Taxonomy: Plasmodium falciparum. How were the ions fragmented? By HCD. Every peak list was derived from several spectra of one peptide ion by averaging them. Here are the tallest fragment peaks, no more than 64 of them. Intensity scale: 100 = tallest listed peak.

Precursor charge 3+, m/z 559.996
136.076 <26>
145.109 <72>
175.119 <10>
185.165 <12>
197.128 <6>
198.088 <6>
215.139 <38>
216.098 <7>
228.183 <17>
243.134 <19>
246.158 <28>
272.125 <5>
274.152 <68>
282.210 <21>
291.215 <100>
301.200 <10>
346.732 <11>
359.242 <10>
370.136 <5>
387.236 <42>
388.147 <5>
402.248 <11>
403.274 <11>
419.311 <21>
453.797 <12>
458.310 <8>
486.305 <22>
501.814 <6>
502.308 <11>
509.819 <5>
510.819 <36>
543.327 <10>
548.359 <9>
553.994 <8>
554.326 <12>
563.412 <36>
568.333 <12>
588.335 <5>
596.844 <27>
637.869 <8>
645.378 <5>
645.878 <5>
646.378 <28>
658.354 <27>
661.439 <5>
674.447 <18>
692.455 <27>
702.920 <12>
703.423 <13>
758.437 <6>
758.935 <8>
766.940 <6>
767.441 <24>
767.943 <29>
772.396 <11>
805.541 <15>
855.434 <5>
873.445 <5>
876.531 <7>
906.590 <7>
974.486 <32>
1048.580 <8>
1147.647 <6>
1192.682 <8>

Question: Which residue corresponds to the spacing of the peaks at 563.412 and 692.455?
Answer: Observed 129.043, residue mass 129.043, matched to glutamate (E).

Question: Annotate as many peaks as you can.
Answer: 291.22 [y1], 563.41 [y2], 282.21 [y2 2+], 692.46 [y3], 346.73 [y3 2+], 805.54 [y4], 403.27 [y4 2+], 906.59 [y5], 453.80 [y5 2+], 510.82 [y6 2+], 568.33 [y7 2+], 1192.68 [y8], 596.84 [y8 2+], 646.38 [y9 2+], 702.92 [y10 2+], 274.15 [b1], 387.24 [b2], 486.31 [b3], 543.33 [b4], 658.35 [b5], 772.40 [b6], 873.45 [b7], 674.45 [y3-H2O], 501.81 [y6-H2O 2+], 502.31 [y6-NH3 2+], 588.34 [y8-NH3 2+], 637.87 [y9-NH3 2+], 855.43 [b7-H2O], 246.16 [a1], 359.24 [a2], 458.31 [a3], 553.99 [p-H2O 3+], 554.33 [p-NH3 3+], 197.13 [internal TI-H2O], 198.09 [internal NT-H2O], 215.14 [internal TI], 216.10 [internal NT], 243.13 [internal IE], 272.13 [internal VGD], 388.15 [internal GDNT], 402.25 [internal EK(+144.10)], 145.11 [intact tag], 703.42 [y10 2+ M+1]

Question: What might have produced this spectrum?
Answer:
1. (+144.10)-EIVGDNTIEK(+144.10)K(+144.10) [secure, 99%]

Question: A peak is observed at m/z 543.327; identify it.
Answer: That peak, m/z 543.327, is b4: the first 4 residues (EIVG), charge 1+.

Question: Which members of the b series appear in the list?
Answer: b1, b2, b3, b4, b5, b6 and b7.

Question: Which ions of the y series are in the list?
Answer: y1, y2, y3, y4, y5, y6, y7, y8, y9 and y10.